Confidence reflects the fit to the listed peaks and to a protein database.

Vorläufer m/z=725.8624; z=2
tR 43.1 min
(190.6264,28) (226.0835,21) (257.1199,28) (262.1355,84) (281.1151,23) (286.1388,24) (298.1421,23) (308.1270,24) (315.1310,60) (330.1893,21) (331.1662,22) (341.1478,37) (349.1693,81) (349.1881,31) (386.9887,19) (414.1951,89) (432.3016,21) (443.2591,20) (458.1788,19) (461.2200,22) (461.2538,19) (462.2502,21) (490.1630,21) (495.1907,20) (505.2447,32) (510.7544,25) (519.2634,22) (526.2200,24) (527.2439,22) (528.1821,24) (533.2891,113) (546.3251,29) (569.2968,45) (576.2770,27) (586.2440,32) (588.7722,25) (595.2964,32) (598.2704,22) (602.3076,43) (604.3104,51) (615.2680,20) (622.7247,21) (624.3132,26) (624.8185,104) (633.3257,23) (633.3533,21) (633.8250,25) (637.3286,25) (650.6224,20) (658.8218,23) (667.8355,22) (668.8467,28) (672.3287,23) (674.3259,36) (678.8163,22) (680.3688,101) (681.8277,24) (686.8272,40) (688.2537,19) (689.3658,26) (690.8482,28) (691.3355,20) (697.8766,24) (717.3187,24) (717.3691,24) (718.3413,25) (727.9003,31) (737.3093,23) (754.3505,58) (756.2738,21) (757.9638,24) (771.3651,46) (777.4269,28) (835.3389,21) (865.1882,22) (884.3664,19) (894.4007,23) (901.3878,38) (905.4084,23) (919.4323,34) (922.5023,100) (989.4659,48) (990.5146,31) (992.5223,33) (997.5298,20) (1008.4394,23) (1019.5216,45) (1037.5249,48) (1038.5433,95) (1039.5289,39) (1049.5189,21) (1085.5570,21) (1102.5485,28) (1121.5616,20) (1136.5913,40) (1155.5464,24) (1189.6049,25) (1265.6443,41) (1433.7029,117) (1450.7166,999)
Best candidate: ANEVDNKFAISDK
Probability correct: 99%
Modifications: none
Elemental formula: C62H99N17O23
Calculated monoisotopic mass: 1449.7100 Da
Error: +0.2 ppm
Share of listed intensity explained: 54%
Backbone bonds with an ion: 9 of 12
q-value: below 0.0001
From protein: Protein vip1 (vip1, P87216)
Residues the ladder does not order: A1-N2, N6-K7, D12-K13
Assignments:
* 262.1355 = y2
* 315.1310 = b3
* 331.1662 = y3-H2O
* 349.1693 = y3
* 414.1951 = b4
* 462.2502 = y4
* 510.7544 = y9-NH3++
* 519.2634 = y9++
* 533.2891 = y5
* 595.2964 = b11++
* 624.3132 = y11-H2O++
* 624.8185 = y11-NH3++
* 633.3257 = y11++
* 633.8250 = y11++ M+1
* 680.3688 = y6
* 681.8277 = y12-NH3++
* 754.3505 = b7-NH3
* 771.3651 = b7
* 901.3878 = b8-NH3
* 922.5023 = y8
* 989.4659 = b9
* 1019.5216 = y9-H2O
* 1037.5249 = y9
* 1102.5485 = b10
* 1136.5913 = y10
* 1189.6049 = b11
* 1265.6443 = y11
* 1450.7166 = p

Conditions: Source organism: Schizosaccharomyces pombe 927. The sample: material: mitochondria; extract: anti-cMyc immunoprecipitate. The enzyme used for digestion was trypsin. MS/MS acquired on timsTOF Pro.